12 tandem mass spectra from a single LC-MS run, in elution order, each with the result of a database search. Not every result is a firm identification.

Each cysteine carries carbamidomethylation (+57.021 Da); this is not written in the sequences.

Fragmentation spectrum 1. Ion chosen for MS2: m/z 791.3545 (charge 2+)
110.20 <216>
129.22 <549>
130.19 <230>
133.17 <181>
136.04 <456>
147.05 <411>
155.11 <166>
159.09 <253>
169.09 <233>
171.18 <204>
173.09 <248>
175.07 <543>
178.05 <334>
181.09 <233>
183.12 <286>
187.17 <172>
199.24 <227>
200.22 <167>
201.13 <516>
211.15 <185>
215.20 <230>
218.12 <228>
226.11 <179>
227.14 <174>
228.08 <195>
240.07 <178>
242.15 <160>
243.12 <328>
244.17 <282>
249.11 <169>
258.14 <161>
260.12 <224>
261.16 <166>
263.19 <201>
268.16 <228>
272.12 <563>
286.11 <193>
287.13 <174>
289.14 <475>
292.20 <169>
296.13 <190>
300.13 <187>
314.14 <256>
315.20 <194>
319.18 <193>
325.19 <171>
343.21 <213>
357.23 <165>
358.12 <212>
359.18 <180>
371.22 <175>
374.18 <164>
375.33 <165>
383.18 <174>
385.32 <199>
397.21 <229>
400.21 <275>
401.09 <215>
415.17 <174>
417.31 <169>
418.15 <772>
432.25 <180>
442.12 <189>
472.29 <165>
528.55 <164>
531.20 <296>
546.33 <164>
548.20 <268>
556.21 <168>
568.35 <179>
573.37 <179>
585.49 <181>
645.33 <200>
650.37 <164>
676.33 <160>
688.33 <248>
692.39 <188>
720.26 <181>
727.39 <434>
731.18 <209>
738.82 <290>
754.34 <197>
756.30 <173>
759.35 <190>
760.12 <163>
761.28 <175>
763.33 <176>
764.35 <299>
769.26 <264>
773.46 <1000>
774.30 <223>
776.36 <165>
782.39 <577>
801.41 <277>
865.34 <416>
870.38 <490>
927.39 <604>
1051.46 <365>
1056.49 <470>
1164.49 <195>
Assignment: CQELWTTDAQMAK
P(correct): 99%
What each peak is: y1 = 147.05 | y2 = 218.12 | y5 = 548.20 | y7 = 764.35 | y8 = 865.34 | y9 = 1051.46 | y10 = 1164.49 | b2 = 289.14 | b3 = 418.15 | b4 = 531.20 | y2-NH3 = 201.13 | y6-H2O = 645.33 | b2-NH3 = 272.12 | parent-H2O^2 = 782.39 | imm(W) = 159.09

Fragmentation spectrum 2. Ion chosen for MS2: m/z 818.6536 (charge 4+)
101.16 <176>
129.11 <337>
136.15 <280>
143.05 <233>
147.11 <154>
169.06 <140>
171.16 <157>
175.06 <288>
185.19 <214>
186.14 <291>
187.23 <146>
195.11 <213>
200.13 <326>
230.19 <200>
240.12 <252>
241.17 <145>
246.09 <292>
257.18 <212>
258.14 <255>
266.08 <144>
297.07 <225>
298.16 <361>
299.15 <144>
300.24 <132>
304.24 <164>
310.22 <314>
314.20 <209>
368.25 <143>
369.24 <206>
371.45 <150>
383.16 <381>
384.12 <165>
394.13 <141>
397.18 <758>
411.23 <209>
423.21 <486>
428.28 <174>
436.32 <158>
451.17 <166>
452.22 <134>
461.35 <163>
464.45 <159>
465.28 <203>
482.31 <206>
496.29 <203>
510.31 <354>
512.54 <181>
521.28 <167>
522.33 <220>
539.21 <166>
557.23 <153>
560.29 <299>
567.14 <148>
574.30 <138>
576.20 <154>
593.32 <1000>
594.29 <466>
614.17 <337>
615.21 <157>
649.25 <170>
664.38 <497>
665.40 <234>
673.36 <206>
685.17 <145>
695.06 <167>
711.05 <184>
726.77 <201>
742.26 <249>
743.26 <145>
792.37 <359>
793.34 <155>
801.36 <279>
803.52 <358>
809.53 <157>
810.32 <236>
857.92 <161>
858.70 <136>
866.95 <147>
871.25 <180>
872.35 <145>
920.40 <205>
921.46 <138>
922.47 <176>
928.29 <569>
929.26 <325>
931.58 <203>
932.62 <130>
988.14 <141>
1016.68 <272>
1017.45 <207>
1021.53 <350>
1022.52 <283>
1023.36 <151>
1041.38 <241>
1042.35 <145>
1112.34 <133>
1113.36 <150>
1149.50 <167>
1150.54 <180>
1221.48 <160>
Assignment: GHAQGYQEGLAQGLEQGQAQAQTQQAPIHAR
P(correct): 99%
What each peak is: y1 = 175.06 | y2 = 246.09 | y3 = 383.16 | y4 = 496.29 | y5 = 593.32 | y6 = 664.38 | y7 = 792.37 | y7^2 = 397.18 | y8 = 920.40 | y9 = 1021.53 | y10 = 1149.50 | y16^2 = 866.95 | y17^2 = 931.58 | y18^2 = 988.14 | y19^2 = 1016.68 | b2 = 195.11 | b3 = 266.08 | b4 = 394.13 | b5 = 451.17 | b6 = 614.17 | b7 = 742.26 | b8 = 871.25 | b8^2 = 436.32 | b9 = 928.29 | b10 = 1041.38 | b10^2 = 521.28 | b13^2 = 649.25 | imm(Y) = 136.15 | y5 isotope = 594.29 | b6 isotope = 615.21 | y6 isotope = 665.40 | b7 isotope = 743.26 | y7 isotope = 793.34 | y8 isotope = 921.46 | b9 isotope = 929.26 | y9 isotope = 1022.52 | b10 isotope = 1042.35

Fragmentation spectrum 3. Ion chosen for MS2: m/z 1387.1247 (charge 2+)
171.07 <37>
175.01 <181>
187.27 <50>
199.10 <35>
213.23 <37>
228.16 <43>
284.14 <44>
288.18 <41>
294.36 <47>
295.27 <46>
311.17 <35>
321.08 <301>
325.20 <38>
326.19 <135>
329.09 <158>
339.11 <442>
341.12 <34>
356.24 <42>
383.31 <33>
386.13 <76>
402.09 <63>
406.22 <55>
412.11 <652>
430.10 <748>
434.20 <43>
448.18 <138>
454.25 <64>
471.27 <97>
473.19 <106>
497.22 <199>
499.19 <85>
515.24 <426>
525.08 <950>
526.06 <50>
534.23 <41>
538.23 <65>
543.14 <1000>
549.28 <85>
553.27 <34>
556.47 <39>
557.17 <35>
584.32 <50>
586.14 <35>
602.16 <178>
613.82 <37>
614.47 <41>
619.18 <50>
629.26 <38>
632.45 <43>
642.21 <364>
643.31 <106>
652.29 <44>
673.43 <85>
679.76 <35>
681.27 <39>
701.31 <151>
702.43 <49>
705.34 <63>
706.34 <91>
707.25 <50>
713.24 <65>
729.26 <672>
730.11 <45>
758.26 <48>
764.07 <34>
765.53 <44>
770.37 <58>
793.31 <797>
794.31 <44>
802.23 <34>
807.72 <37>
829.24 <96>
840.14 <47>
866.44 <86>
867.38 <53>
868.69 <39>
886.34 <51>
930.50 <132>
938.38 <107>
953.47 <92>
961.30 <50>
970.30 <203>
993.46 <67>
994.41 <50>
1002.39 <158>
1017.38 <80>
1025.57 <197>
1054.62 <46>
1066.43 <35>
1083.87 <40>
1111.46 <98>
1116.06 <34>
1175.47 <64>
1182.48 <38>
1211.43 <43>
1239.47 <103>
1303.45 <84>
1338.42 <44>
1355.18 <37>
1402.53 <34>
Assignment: [Gln->pyro-Glu]-QGCTIVQPLDM[Oxidation]EVGAGTSHPM[Oxidation]TCLR
P(correct): 99%
What each peak is: y1 = 175.01 | y2 = 288.18 | y3 = 448.18 | y4 = 549.28 | y6 = 793.31 | y7 = 930.50 | y8 = 1017.38 | y10 = 1175.47 | y12 = 1303.45 | y12^2 = 652.29 | y13 = 1402.53 | y18^2 = 1002.39 | y19^2 = 1066.43 | y20^2 = 1116.06 | b3 = 329.09 | b4 = 430.10 | b5 = 543.14 | b6 = 642.21 | b7 = 770.37 | b8 = 867.38 | b3-H2O = 311.17 | b4-H2O = 412.11 | b5-H2O = 525.08 | a4 = 402.09 | a5 = 515.24 | b6 isotope = 643.31 | y6 isotope = 794.31

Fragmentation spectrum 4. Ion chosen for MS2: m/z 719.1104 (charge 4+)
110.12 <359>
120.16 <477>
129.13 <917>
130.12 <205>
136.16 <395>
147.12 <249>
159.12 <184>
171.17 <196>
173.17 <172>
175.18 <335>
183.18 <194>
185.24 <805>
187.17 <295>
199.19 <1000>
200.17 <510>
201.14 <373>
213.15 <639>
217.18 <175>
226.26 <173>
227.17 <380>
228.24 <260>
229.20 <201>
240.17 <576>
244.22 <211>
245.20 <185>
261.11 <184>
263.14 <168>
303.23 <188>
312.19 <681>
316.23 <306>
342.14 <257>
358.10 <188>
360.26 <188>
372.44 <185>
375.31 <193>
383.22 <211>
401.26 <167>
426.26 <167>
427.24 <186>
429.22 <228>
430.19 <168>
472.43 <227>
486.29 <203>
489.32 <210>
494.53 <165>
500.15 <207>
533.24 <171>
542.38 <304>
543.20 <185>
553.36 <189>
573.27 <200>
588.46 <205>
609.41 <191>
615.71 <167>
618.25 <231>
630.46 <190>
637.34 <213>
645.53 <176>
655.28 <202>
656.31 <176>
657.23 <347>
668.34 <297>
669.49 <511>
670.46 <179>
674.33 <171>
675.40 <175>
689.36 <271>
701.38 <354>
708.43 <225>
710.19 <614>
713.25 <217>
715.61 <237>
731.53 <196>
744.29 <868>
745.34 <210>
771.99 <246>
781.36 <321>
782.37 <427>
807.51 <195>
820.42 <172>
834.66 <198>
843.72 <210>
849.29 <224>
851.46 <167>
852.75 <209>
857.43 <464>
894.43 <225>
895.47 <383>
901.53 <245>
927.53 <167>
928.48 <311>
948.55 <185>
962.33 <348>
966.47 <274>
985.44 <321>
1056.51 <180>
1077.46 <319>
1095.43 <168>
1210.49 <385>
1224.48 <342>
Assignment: EKPTFIYHFPASQASLAQISTEDHR
P(correct): 99%
What each peak is: y1 = 175.18 | y2 = 312.19 | y3 = 427.24 | y5 = 657.23 | y6 = 744.29 | y7 = 857.43 | y7^2 = 429.22 | y8 = 985.44 | y9 = 1056.51 | y14^2 = 771.99 | y15^2 = 807.51 | b12^2 = 710.19 | b22^2 = 1224.48 | b2-H2O = 240.17 | a7 = 851.46 | imm(H) = 110.12 | imm(F) = 120.16 | imm(Y) = 136.16 | y6 isotope = 745.34

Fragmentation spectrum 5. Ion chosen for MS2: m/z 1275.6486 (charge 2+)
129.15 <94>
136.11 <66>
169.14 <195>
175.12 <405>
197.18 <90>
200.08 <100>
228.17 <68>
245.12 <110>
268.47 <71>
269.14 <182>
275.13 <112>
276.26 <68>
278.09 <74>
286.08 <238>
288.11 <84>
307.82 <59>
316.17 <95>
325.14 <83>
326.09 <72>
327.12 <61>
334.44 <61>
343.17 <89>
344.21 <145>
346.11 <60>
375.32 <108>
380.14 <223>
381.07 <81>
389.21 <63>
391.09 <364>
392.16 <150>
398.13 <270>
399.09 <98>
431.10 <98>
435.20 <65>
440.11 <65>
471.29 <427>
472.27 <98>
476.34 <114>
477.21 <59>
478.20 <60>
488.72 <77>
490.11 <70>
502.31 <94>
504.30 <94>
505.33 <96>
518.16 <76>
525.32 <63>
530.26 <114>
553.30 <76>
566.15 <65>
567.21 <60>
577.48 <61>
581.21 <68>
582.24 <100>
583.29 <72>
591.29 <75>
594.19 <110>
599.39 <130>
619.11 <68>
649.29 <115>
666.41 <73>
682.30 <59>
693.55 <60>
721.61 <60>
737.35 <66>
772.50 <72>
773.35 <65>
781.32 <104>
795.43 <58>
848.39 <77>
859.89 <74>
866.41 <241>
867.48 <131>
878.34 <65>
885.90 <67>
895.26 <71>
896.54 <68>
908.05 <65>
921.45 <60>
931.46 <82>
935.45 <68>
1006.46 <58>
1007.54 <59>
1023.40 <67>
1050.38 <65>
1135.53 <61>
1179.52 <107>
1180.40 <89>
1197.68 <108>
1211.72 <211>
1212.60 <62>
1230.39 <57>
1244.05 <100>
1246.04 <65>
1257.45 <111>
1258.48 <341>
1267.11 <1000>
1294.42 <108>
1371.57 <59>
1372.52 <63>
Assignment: ERGPLLAEALENPHQNVCFSLR
P(correct): 99%
What each peak is: y1 = 175.12 | y2 = 288.11 | y3 = 375.32 | y5 = 682.30 | y6 = 781.32 | y7 = 895.26 | y8 = 1023.40 | y10 = 1257.45 | y11 = 1371.57 | b2 = 286.08 | b3 = 343.17 | b4 = 440.11 | b5 = 553.30 | b6 = 666.41 | b7 = 737.35 | b8 = 866.41 | b10 = 1050.38 | b11 = 1179.52 | y4-H2O = 504.30 | y7-NH3 = 878.34 | y8-NH3 = 1006.46 | b2-NH3 = 269.14 | b3-H2O = 325.14 | b6-NH3 = 649.29 | b8-H2O = 848.39 | a5 = 525.32 | b8 isotope = 867.48 | b11 isotope = 1180.40

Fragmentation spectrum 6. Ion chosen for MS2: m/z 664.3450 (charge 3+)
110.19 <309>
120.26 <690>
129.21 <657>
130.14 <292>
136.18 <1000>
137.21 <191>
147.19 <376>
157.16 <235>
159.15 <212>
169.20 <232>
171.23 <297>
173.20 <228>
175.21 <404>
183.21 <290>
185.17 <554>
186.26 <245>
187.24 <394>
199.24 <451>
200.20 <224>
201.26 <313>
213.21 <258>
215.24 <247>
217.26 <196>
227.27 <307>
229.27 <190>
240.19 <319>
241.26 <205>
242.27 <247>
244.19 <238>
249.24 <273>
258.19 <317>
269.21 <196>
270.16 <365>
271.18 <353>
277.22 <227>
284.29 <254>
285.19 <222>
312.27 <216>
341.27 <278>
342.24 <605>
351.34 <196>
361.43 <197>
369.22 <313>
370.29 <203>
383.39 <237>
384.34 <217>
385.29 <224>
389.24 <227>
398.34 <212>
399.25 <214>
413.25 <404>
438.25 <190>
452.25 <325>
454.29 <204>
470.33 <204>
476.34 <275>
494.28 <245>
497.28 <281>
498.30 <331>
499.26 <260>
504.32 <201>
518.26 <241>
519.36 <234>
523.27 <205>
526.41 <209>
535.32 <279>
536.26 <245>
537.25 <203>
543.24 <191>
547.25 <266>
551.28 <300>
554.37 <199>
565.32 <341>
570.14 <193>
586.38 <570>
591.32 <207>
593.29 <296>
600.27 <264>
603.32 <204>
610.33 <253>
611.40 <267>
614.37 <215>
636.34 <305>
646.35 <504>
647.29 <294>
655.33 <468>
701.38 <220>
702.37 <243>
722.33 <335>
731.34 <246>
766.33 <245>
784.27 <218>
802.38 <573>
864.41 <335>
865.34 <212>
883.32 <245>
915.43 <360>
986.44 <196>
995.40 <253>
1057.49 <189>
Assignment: DPGDNALTVIMYDPTIKK
P(correct): 99%
What each peak is: y1 = 147.19 | y5 = 586.38 | y6 = 701.38 | y7 = 864.41 | y8 = 995.40 | b2 = 213.21 | b3 = 270.16 | b4 = 385.29 | b6 = 570.14 | b8 = 784.27 | b9 = 883.32 | b15^2 = 802.38 | y1-H2O = 129.21 | b8-H2O = 766.33 | a2 = 185.17 | imm(Y) = 136.18 | y7 isotope = 865.34

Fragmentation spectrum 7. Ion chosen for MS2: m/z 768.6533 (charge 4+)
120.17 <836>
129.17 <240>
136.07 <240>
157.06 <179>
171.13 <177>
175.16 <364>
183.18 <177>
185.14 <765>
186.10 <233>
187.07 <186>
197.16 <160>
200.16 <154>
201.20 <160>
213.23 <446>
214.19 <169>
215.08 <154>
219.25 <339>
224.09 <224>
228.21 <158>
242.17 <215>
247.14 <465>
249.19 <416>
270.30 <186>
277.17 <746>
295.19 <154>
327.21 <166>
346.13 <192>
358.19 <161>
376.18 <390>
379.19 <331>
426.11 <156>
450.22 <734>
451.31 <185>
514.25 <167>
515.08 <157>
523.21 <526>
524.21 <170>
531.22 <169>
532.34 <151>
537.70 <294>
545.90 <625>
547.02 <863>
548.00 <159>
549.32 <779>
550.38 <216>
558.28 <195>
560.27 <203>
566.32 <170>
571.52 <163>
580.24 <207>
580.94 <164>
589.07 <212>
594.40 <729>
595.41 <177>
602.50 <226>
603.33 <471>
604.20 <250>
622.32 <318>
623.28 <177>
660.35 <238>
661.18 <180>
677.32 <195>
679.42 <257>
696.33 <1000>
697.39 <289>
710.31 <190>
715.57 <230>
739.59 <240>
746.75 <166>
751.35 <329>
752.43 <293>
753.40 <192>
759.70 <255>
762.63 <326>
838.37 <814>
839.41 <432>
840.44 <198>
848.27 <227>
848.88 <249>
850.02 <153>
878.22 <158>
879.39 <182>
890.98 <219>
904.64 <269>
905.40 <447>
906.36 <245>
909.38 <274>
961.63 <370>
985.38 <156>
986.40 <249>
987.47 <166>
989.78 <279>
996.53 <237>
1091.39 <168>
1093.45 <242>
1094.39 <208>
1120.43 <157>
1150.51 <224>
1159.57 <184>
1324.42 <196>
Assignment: FEVM[Oxidation]VPGGTLRPHNSGIIGPSAAAFVAGFR
P(correct): 99%
What each peak is: y1 = 175.16 | y3 = 379.19 | y4 = 450.22 | y5 = 549.32 | y6 = 696.33 | y8 = 838.37 | y9 = 909.38 | y10 = 996.53 | y11 = 1093.45 | y12 = 1150.51 | y22^2 = 1120.43 | b2 = 277.17 | b3 = 376.18 | b4 = 523.21 | b5 = 622.32 | b11^2 = 602.50 | b15^3 = 547.02 | b16^2 = 848.88 | b17^2 = 905.40 | b18^2 = 961.63 | y1-H2O = 157.06 | b3-H2O = 358.19 | a2 = 249.19 | imm(F) = 120.17 | y4 isotope = 451.31 | b4 isotope = 524.21 | y5 isotope = 550.38 | y6 isotope = 697.39 | y8 isotope = 839.41 | y11 isotope = 1094.39

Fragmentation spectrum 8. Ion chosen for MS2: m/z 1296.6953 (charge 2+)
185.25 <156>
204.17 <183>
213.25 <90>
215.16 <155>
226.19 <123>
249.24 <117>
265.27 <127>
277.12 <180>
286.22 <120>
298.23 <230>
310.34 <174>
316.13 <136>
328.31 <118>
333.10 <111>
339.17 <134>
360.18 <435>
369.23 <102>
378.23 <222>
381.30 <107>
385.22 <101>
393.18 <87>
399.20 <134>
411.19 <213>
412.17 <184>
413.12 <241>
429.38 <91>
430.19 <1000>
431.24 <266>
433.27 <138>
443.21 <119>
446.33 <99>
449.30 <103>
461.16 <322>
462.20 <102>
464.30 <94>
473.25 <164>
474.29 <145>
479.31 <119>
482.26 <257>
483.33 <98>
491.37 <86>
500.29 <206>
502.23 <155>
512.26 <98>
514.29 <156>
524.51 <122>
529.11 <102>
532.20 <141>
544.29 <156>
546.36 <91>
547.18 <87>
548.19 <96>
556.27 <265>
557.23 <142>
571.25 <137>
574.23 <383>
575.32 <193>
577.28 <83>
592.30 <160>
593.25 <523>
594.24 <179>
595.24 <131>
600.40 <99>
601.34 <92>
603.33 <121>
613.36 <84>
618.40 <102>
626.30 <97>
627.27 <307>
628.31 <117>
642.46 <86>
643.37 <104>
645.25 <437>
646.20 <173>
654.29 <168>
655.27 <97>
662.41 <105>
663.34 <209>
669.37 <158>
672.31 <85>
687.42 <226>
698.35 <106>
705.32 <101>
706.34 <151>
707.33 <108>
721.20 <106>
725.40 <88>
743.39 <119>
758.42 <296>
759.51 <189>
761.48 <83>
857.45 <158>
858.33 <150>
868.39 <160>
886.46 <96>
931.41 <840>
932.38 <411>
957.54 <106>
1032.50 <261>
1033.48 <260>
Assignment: IYTLTLAPSLDSATITPQIYPEGK
P(correct): 75%
Runners-up: IYTLTLAPSLDSATITPQLYPEGK (prob. 20%)
The sequence fits with Ile and with Leu.
What each peak is (first sequence): y2 = 204.17 | y3 = 333.10 | y4 = 430.19 | y5 = 593.25 | y6 = 706.34 | y8 = 931.41 | y9 = 1032.50 | b2 = 277.12 | b3 = 378.23 | b4 = 491.37 | b5 = 592.30 | b6 = 705.32 | y3-NH3 = 316.13 | b3-H2O = 360.18 | b4-H2O = 473.25 | b5-H2O = 574.23 | b6-H2O = 687.42 | b7-H2O = 758.42 | y4 isotope = 431.24 | b5-H2O isotope = 575.32 | y5 isotope = 594.24 | b7-H2O isotope = 759.51 | y8 isotope = 932.38

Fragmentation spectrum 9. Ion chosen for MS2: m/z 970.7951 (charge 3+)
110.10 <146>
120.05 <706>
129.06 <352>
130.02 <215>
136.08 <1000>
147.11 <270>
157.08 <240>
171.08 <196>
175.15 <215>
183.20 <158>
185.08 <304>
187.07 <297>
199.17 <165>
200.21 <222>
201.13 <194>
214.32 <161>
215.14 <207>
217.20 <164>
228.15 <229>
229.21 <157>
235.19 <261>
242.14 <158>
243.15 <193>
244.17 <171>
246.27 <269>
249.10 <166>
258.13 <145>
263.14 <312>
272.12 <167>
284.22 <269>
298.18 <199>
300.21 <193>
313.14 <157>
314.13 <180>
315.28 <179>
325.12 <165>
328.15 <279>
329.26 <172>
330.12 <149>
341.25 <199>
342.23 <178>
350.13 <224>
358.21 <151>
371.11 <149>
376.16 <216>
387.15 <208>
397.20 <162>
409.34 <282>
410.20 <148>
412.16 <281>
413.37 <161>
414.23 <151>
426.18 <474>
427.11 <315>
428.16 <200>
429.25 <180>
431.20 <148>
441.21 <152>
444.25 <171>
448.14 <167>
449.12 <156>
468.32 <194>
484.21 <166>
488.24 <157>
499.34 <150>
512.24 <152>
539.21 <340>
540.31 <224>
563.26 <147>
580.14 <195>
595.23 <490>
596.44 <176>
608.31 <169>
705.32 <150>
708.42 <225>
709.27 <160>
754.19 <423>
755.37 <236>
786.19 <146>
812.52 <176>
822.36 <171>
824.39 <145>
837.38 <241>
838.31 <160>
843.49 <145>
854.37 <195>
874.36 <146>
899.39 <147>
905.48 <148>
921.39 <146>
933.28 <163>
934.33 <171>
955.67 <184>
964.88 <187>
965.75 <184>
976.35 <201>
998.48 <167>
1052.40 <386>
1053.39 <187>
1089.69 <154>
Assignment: FDYLSESGSNFSPSLNLSQELGEYVK
P(correct): 99%
What each peak is: y1 = 147.11 | y2 = 246.27 | y3 = 409.34 | y5 = 595.23 | y6 = 708.42 | y7 = 837.38 | y9 = 1052.40 | b2 = 263.14 | b3 = 426.18 | b4 = 539.21 | b8 = 899.39 | y1-H2O = 129.06 | b5-H2O = 608.31 | a2 = 235.19 | imm(F) = 120.05 | imm(Y) = 136.08 | y7 isotope = 838.31 | y9 isotope = 1053.39

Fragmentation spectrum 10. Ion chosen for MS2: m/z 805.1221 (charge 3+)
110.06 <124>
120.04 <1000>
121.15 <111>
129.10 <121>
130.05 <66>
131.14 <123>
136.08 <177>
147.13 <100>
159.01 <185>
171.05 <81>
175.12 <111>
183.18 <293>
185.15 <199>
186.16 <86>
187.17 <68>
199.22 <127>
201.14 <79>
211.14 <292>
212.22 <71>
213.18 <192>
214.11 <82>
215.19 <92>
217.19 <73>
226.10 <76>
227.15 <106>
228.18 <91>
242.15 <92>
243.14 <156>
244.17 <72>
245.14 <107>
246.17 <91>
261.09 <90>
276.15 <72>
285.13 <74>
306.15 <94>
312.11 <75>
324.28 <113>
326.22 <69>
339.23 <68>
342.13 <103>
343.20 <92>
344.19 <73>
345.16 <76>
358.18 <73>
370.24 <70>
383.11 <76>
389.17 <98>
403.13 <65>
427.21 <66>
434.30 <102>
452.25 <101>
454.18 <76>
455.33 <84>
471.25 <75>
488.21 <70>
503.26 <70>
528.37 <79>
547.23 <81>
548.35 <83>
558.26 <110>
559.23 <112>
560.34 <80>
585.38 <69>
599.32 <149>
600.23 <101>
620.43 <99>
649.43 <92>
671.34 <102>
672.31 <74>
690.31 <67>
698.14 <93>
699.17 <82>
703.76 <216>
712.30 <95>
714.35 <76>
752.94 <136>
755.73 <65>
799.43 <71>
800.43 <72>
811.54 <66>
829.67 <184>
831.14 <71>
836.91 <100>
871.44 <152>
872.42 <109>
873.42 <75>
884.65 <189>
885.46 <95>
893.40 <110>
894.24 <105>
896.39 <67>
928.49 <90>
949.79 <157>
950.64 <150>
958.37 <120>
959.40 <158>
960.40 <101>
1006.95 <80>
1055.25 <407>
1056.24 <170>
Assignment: SAFPLIQFIVTTHSPQVISTVK
P(correct): 99%
What each peak is: y1 = 147.13 | y4 = 434.30 | y5 = 547.23 | y8 = 871.44 | y9 = 958.37 | y10^2 = 548.35 | y12^2 = 649.43 | y17^2 = 949.79 | b2 = 159.01 | b3 = 306.15 | b4 = 403.13 | imm(H) = 110.06 | imm(F) = 120.04 | y8 isotope = 872.42

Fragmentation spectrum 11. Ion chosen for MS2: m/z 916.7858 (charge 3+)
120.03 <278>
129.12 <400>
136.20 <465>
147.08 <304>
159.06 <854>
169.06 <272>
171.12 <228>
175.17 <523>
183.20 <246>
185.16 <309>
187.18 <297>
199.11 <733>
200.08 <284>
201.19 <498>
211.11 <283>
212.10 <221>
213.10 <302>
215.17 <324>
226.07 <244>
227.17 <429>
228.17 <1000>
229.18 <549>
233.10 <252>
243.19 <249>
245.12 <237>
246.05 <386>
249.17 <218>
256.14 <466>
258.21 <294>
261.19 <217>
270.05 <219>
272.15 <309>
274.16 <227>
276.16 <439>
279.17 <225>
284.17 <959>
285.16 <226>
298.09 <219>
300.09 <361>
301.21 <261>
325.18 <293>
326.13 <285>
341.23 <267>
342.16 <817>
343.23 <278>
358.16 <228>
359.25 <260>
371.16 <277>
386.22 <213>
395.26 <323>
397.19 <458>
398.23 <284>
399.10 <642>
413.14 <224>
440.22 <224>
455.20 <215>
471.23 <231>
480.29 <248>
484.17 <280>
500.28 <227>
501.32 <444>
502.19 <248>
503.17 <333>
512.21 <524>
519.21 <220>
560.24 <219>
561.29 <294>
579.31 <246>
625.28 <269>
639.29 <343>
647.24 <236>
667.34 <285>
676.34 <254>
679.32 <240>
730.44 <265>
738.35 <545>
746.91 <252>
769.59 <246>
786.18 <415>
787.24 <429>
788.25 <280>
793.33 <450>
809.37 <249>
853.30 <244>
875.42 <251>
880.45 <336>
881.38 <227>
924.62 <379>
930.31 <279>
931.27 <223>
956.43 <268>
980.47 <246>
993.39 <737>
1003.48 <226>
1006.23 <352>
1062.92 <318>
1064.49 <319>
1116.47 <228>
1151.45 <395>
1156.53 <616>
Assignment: ILDPWLYSIDSLSEWHTSSLEEK
P(correct): 99%
What each peak is: y1 = 147.08 | y2 = 276.16 | y7 = 793.33 | y7^2 = 397.19 | y8 = 930.31 | y9 = 1116.47 | y16^2 = 924.62 | y17^2 = 1006.23 | y18^2 = 1062.92 | b2 = 227.17 | b3 = 342.16 | b5 = 625.28 | b6 = 738.35 | a2 = 199.11 | imm(Y) = 136.20 | imm(W) = 159.06

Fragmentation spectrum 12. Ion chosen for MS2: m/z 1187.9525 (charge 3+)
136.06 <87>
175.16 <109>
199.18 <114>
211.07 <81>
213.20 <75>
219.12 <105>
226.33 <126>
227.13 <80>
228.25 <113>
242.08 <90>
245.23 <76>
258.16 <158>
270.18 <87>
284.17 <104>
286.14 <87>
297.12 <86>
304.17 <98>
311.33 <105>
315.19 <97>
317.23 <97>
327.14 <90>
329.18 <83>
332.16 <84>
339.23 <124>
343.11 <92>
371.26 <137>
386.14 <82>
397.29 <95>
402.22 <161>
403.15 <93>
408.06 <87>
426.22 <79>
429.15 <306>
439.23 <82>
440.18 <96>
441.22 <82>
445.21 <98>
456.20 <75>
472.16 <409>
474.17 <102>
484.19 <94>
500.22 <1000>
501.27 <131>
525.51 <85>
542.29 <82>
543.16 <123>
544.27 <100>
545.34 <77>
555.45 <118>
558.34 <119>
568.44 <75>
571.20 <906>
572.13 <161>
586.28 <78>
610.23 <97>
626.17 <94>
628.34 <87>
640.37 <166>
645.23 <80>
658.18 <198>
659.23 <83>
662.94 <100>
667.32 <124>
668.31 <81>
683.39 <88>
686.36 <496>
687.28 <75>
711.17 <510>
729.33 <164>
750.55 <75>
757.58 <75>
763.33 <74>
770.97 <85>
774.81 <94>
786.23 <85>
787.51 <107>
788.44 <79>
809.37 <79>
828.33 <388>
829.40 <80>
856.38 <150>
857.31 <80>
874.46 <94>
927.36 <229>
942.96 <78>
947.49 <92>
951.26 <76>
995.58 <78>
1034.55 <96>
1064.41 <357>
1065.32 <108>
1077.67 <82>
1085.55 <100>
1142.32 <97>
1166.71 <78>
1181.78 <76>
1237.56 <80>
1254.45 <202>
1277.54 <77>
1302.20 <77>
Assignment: [Gln->pyro-Glu]-QYGPAASAVILPQLTSQNVTFDNVHAAVGAGVQVR
P(correct): 99%
What each peak is: y1 = 175.16 | y3 = 402.22 | y4 = 501.27 | y5 = 558.34 | y7 = 686.36 | y9 = 856.38 | y11 = 1064.41 | y13 = 1277.54 | y22^2 = 1142.32 | b3 = 332.16 | b4 = 429.15 | b5 = 500.22 | b6 = 571.20 | b7 = 658.18 | b8 = 729.33 | b9 = 828.33 | y25-H2O^2 = 1302.20 | b8-H2O = 711.17 | a5 = 472.16 | y18^2 or y10 = 927.36 | y21^2 or b21^2 = 1085.55 | imm(Y) = 136.06 | b6 isotope = 572.13 | b7 isotope = 659.23 | y7 isotope = 687.28 | b9 isotope = 829.40 | y9 isotope = 857.31 | y11 isotope = 1065.32

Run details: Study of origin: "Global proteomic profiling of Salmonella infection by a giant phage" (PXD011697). The sample is from Salmonella phage SPN3US. Experimental condition: material: cells; medium: M9CA medium with glucose. Protease for the digest: trypsin. Analysis was carried out on Orbitrap Fusion Lumos. Low-resolution MS/MS; allow 0.5 m/z on fragment masses.